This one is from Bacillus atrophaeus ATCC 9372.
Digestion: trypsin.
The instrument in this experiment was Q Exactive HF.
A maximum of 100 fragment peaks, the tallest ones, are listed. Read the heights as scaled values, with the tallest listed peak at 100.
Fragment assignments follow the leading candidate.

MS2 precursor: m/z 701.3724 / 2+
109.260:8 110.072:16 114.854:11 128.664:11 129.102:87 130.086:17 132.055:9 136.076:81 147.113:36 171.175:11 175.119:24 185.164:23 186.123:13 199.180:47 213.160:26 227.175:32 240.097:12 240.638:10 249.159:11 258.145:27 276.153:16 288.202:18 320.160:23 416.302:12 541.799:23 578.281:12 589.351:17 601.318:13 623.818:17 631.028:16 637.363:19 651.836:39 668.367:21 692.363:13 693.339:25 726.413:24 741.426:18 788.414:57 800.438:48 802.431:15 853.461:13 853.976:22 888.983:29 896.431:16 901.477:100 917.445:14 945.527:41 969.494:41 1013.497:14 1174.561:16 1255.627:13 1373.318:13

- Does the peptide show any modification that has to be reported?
  The answer is no.

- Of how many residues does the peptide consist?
  12 residues in total.

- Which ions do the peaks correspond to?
  110.072 imm(H), 129.102 a2, 130.086 y1-NH3, 136.076 imm(Y), 147.113 y1, 258.145 y2-H2O, 276.153 y2, 320.160 b3, 541.799 y9++, 589.351 y5, 651.836 y11++, 692.363 parent-H2O++, 726.413 y6, 896.431 b8-H2O, 969.494 y8, 1013.497 b9, 1255.627 b11

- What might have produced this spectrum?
  VGYLDQHTVLEK (0.99)

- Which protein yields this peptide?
  ABC efflux transporter ATP-binding protein (BATR1942_01305, A0ABN3Z5I5), residues 68 to 79.

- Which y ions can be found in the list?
  y1, y2, y5, y6, y8, y9 and y11.